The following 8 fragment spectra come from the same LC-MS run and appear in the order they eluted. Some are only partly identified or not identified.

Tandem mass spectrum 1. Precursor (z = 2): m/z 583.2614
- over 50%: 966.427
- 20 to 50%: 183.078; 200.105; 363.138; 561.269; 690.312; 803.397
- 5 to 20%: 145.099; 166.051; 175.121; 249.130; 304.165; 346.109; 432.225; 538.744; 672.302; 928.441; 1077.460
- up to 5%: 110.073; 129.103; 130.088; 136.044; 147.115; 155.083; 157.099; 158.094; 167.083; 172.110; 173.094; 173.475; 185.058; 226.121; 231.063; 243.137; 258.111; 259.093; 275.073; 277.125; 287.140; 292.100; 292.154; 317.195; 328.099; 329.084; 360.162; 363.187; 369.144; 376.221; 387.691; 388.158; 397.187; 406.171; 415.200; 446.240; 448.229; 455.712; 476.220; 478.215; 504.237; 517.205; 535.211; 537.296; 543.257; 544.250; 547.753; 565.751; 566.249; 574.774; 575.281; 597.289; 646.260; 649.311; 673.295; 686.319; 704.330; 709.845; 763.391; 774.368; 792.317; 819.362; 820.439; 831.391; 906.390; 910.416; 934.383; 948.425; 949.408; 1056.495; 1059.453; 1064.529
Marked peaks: {"175.121": "y1 +R", "304.165": "y2 +E", "432.225": "y3 +Q", "561.269": "y4 +E", "690.312": "y5 +E", "803.397": "y6 +L", "966.427": "y7 +M[+31.9898]", "547.753": "y8^2 +Q", "200.105": "b2 +AQ", "363.138": "b3 +M[+31.9898]", "476.220": "b4 +L", "158.094": "y1-17", "287.140": "y2-17", "415.200": "y3-17", "543.257": "y4-18", "672.302": "y5-18", "948.425": "y7-18", "949.408": "y7-17", "1077.460": "y8-17", "538.744": "y8-18^2", "183.078": "b2-17", "346.109": "b3-17", "172.110": "a2", "448.229": "a4", "243.137": "int LE", "249.130": "int M[+31.9898]L-28", "258.111": "int EQ", "277.125": "int M[+31.9898]L", "292.100": "int QM[+31.9898]", "388.158": "int M[+31.9898]LE-18", "406.171": "int M[+31.9898]LE", "535.211": "int M[+31.9898]LEE"}
Interpretation: AQM[+31.9898]LEEQER
Confidence: 90%
PTMs: dioxidation on M3; Cleavages seen: 8 of 8; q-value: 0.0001

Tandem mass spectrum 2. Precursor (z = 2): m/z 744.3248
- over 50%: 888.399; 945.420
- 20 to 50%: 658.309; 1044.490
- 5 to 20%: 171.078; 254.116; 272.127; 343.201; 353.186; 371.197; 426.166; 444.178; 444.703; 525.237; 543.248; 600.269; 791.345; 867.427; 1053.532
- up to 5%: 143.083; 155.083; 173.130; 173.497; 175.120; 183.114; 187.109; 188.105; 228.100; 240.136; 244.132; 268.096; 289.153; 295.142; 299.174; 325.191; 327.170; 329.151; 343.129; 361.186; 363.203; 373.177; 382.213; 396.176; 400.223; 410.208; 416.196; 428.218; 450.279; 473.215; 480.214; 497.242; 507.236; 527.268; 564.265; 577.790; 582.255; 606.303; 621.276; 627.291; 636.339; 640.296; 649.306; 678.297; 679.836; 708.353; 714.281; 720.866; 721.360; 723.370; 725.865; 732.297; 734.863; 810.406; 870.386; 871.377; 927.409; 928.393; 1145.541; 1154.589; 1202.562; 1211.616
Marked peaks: {"175.120": "y1 +R", "361.186": "y3 +GE", "621.276": "y5 +P[+15.9949]M[+15.9949]", "678.297": "y6 +G", "791.345": "y7 +P[+15.9949]", "396.176": "y7^2", "888.399": "y8 +P", "444.703": "y8^2", "945.420": "y9 +G", "473.215": "y9^2", "1044.490": "y10 +V", "1145.541": "y11 +T", "1202.562": "y12 +G", "658.309": "y13^2 +P[+15.9949]", "343.129": "b4", "444.178": "b5 +T", "543.248": "b6 +V", "600.269": "b7 +G", "870.386": "y8-18", "871.377": "y8-17", "927.409": "y9-18", "928.393": "y9-17", "564.265": "y11-18^2", "649.306": "y13-18^2", "268.096": "b3-18", "426.166": "b5-18", "525.237": "b6-18", "582.255": "b7-18", "143.083": "int P[+15.9949]G-28", "155.083": "int GP", "171.078": "int P[+15.9949]G", "254.116": "int P[+15.9949]GT-18", "272.127": "int P[+15.9949]GT", "371.197": "int P[+15.9949]GTV", "428.218": "int P[+15.9949]GTVG"}
Interpretation: GDP[+15.9949]GTVGPP[+15.9949]GP[+15.9949]M[+15.9949]GER
Confidence: 75%

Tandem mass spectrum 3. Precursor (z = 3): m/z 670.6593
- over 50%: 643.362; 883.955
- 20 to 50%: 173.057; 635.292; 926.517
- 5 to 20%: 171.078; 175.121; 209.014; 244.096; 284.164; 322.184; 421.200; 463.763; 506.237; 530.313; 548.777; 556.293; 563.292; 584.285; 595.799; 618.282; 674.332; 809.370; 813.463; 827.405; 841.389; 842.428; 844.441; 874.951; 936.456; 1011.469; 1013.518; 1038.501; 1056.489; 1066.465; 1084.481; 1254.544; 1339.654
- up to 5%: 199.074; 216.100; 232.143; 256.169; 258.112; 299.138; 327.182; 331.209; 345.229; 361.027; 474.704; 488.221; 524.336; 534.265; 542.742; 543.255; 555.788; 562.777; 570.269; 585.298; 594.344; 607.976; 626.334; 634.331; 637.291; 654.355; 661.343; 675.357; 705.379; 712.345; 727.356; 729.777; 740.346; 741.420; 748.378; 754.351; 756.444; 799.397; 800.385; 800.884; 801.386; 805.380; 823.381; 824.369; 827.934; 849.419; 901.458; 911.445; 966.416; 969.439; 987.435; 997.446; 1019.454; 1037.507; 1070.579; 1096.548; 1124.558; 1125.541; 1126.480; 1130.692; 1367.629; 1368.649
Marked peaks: {"175.121": "y1 +R", "232.143": "y2 +G", "345.229": "y3 +I", "530.313": "y5 +GQ", "643.362": "y6 +P[+15.9949]", "322.184": "y6^2", "756.444": "y7 +L", "813.463": "y8 +G", "926.517": "y9 +P[+15.9949]", "463.763": "y9^2", "1070.579": "y11 +GS", "883.955": "y18^2", "173.057": "b2 +DG", "244.096": "b3 +A", "570.269": "b6 +P[+15.9949]GR", "740.346": "b8 +P[+15.9949]G", "997.446": "b11 +SP[+15.9949]G", "1084.481": "b12 +S", "542.742": "b12^2", "1254.544": "b14 +P[+15.9949]G", "1367.629": "b15 +L", "626.334": "y6-17", "712.345": "y15-17^2", "874.951": "y18-18^2", "809.370": "b9-18", "1066.465": "b12-18", "216.100": "a3", "1056.489": "a12", "171.078": "int P[+15.9949]G", "258.112": "int P[+15.9949]GS", "284.164": "int P[+15.9949]GL", "299.138": "int P[+15.9949]GQ", "327.182": "int P[+15.9949]GR", "584.285": "int P[+15.9949]GRP[+15.9949]GS"}
Interpretation: DGAP[+15.9949]GRP[+15.9949]GSP[+15.9949]GSP[+15.9949]GLP[+15.9949]GQIGR
Confidence: 70%

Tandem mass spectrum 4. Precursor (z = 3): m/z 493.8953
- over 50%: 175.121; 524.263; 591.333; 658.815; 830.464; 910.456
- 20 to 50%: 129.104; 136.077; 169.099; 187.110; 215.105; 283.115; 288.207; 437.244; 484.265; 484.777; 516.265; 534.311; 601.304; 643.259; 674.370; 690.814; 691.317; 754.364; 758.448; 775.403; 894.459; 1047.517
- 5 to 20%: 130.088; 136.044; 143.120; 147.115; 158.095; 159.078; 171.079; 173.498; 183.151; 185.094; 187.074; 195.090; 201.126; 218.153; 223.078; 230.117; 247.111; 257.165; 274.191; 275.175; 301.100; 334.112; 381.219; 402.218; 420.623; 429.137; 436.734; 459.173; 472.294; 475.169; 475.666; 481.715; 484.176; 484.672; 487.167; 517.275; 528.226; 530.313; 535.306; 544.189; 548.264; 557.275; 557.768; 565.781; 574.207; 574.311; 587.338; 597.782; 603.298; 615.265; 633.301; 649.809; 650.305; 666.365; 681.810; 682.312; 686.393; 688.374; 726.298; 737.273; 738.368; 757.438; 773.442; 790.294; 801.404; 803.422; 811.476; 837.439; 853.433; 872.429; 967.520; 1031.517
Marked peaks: {"175.121": "y1 +R", "274.191": "y2 +V", "534.311": "y4 +PY", "591.333": "y5 +G", "738.368": "y6 +M[+15.9949]", "837.439": "y7 +V", "894.459": "y8 +G", "1031.517": "y9 +H", "516.265": "y9^2", "597.782": "y10^2 +M[+31.9898]", "633.301": "y11^2 +A", "690.814": "y12^2 +D", "215.105": "b2 +VD", "643.259": "b6", "158.095": "y1-17", "257.165": "y2-17", "574.311": "y5-17", "674.370": "y6-64", "773.442": "y7-64", "830.464": "y8-64", "967.520": "y9-64", "484.265": "y9-64^2", "565.781": "y10-64^2", "601.304": "y11-64^2", "658.815": "y12-64^2", "681.810": "y12-18^2", "187.110": "a2", "615.265": "a6", "487.167": "int DAM[+31.9898]H", "136.077": "Y immonium", "682.312": "y12-18^2 isotope", "691.317": "y12^2 isotope"}
Interpretation: VDAM[+31.9898]HGVM[+15.9949]GPYVR
Confidence: 90%
PTMs: dioxidation on M4 and oxidation on M8; Cleavages seen: 11 of 12; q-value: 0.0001

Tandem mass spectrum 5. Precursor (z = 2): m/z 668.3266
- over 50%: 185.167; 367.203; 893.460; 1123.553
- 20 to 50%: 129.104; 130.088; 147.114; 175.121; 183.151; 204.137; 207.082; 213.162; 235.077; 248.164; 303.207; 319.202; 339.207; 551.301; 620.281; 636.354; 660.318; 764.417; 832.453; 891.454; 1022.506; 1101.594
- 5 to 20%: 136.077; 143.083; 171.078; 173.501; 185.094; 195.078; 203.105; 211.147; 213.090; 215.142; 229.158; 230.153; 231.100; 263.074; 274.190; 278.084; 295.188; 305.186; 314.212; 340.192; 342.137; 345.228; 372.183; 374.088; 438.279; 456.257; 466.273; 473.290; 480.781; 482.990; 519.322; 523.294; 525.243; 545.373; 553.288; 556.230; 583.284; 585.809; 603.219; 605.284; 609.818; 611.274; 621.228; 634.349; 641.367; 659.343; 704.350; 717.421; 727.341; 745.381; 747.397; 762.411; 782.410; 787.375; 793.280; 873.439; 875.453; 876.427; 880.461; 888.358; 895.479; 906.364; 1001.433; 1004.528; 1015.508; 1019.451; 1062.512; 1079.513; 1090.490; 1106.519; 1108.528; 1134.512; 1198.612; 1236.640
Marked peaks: {"147.114": "y1 +K", "204.137": "y2 +G", "305.186": "y3 +T", "519.322": "y5 +TL", "634.349": "y6 +N[+0.9840]", "762.411": "y7 +Q", "891.454": "y8 +E", "1101.594": "y10 +PI", "551.301": "y10^2", "235.077": "b2 +M[+15.9949]S", "129.104": "y1-18", "130.088": "y1-17", "745.381": "y7-17", "873.439": "y8-18", "585.809": "y11-18^2", "171.078": "b2-64", "207.082": "a2", "340.192": "int PIE", "583.284": "int PIEQN[+0.9840]"}
Interpretation: M[+15.9949]SPIEQN[+0.9840]TLTGK
Confidence: 98%
PTMs: oxidation on M1 and deamidation on N7; Cleavages seen: 8 of 11; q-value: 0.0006

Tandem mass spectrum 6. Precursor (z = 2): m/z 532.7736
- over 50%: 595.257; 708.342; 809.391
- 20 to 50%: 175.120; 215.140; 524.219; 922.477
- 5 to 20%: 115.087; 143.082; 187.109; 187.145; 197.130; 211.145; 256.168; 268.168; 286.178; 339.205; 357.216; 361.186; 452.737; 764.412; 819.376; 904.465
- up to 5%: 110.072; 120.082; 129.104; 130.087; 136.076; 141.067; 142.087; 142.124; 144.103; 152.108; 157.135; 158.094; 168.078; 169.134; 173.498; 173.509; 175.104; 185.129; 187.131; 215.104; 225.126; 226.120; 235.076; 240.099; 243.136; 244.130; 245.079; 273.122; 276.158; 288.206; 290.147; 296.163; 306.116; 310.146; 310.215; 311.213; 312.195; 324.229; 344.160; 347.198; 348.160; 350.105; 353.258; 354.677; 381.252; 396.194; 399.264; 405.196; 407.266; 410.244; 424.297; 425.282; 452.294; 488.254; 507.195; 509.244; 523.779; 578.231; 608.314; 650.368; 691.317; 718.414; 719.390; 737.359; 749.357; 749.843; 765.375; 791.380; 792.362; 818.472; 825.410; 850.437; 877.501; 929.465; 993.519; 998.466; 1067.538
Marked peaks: {"175.120": "y1 +R", "290.147": "y2 +D", "361.186": "y3 +A", "524.219": "y4 +M[+31.9898]", "595.257": "y5 +A", "708.342": "y6 +L", "354.677": "y6^2", "809.391": "y7 +T", "405.196": "y7^2", "922.477": "y8 +L", "993.519": "y9 +A", "143.082": "b2 +AA", "256.168": "b3 +L", "357.216": "b4 +T", "158.094": "y1-17", "273.122": "y2-17", "344.160": "y3-17", "507.195": "y4-17", "578.231": "y5-17", "691.317": "y6-17", "791.380": "y7-18", "792.362": "y7-17", "396.194": "y7-18^2", "904.465": "y8-18", "452.737": "y8-18^2", "488.254": "y9-18^2", "339.205": "b4-18", "452.294": "b5-18", "115.087": "a2", "523.779": "parent-18^2", "157.135": "int AL-28", "185.129": "int AL", "187.145": "int LT-28", "197.130": "int LT-18", "215.140": "int LT", "235.076": "int AM[+31.9898]", "268.168": "int ALT-18", "286.178": "int ALT", "306.116": "int AM[+31.9898]A", "348.160": "int LAM[+31.9898]", "350.105": "int M[+31.9898]AD", "399.264": "int ALTL"}
Interpretation: AALTLAM[+31.9898]ADR
Confidence: 90%
PTMs: dioxidation on M7; Cleavages seen: 9 of 9; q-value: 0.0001

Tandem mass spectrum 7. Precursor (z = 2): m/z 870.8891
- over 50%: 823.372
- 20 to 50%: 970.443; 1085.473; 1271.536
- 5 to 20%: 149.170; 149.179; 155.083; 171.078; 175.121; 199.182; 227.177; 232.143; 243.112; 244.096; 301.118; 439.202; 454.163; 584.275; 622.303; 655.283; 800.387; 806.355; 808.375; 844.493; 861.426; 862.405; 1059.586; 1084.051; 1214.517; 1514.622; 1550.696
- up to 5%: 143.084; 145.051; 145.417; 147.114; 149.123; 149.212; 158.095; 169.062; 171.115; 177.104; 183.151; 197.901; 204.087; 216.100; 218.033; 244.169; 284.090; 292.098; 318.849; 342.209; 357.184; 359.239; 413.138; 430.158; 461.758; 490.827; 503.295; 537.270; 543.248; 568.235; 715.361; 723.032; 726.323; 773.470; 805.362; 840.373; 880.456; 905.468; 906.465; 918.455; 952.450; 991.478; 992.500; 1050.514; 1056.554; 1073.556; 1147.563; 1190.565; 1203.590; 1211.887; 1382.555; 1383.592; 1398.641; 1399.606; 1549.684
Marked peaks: {"175.121": "y1 +R", "439.202": "y3 +M[+31.9898]T", "655.283": "y5 +SE", "726.323": "y6 +A", "823.372": "y7 +P", "970.443": "y8 +F", "1085.473": "y9 +D", "1214.517": "y10 +E", "1271.536": "y11 +G", "1399.606": "y12 +Q", "1514.622": "y13 +D", "227.177": "b2 +IL", "342.209": "b3 +D", "158.095": "y1-17", "805.362": "y7-18", "806.355": "y7-17", "1382.555": "y12-17", "199.182": "a2", "216.100": "int DQ-28", "244.096": "int DQ", "301.118": "int DQG", "357.184": "int LDQ"}
Interpretation: ILDQGEDFPASEM[+31.9898]TR
Confidence: 90%
PTMs: dioxidation on M13; Cleavages seen: 11 of 14; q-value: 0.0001; Species: Sus scrofa

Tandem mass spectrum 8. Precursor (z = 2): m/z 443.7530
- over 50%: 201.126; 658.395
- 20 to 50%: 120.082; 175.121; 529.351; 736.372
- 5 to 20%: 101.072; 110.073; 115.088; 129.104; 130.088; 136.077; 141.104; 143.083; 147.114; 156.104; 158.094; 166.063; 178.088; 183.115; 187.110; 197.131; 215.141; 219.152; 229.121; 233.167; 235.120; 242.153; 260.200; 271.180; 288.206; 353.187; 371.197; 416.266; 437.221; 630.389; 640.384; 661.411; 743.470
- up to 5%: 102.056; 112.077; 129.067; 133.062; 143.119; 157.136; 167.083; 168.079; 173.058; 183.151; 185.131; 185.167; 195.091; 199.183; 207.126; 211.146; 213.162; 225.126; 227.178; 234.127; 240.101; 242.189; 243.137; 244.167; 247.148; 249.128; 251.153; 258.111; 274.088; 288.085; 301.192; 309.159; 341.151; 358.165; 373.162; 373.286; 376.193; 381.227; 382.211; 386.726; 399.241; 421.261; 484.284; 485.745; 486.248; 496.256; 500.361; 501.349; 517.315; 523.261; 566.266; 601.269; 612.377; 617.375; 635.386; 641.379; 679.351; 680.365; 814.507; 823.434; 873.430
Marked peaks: {"175.121": "y1 +R", "288.206": "y2 +I", "416.266": "y3 +Q", "529.351": "y4 +L", "658.395": "y5 +E", "229.121": "b2 +DI", "358.165": "b3 +E", "158.094": "y1-17", "271.180": "y2-17", "399.241": "y3-17", "640.384": "y5-18", "201.126": "a2", "353.187": "int ELQ-18", "371.197": "int ELQ", "484.284": "int IELQ", "101.072": "Q immonium", "102.056": "E immonium"}
Interpretation: DIELQIR
Confidence: 70%

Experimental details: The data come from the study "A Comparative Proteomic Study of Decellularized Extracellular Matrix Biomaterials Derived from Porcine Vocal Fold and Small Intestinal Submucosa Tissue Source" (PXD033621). The sample under study is from Sus scrofa. Experimental condition: material: small intestinal submucosa; treatment: decellularized (commercial). Protease: trypsin. The experiment used Orbitrap Fusion as its mass spectrometer.